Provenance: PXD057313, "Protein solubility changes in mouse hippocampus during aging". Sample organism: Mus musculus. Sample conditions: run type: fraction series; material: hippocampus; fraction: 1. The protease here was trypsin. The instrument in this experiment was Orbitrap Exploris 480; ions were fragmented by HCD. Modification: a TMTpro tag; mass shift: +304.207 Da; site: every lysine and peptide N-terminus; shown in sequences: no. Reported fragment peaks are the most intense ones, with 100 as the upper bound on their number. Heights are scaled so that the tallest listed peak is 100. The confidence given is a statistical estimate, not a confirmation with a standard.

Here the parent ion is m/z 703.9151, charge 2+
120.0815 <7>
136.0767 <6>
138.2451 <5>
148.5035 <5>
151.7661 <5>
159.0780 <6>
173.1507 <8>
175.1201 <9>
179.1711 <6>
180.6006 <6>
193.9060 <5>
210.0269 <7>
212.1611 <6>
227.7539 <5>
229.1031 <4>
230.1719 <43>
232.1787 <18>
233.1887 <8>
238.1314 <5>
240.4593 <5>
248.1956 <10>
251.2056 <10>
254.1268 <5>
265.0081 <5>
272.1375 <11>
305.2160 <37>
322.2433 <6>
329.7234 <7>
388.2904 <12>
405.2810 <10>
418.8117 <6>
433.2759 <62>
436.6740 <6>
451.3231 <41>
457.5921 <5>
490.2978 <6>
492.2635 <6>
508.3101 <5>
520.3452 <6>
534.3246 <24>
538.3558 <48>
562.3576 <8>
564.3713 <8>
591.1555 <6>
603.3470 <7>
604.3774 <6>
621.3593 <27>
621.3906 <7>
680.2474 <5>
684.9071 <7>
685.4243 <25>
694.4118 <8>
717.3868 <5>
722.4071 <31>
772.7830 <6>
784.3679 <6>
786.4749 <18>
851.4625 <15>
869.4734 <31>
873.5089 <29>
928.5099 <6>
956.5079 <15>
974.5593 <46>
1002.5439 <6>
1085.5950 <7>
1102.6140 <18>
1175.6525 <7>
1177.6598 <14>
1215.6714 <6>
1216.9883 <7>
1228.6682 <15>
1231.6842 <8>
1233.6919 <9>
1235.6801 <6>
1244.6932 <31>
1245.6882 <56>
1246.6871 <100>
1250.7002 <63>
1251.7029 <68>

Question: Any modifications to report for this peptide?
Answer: No, nothing to report.

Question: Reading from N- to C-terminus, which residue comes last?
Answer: That is lysine (K).

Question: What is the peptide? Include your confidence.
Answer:
1) QTSTFSK | 99%

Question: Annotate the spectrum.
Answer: 120.0815: immonium F, 305.2160: intact tag, 405.2810: a1, 433.2759: b1, 451.3231: y1, 520.3452: y2-H2O, 534.3246: b2, 538.3558: y2, 603.3470: b3-H2O, 621.3593: b3, 685.4243: y3, 694.4118: a4, 722.4071: b4, 786.4749: y4, 851.4625: b5-H2O, 869.4734: b5, 873.5089: y5, 928.5099: a6, 956.5079: b6, 974.5593: y6

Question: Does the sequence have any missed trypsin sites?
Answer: None present.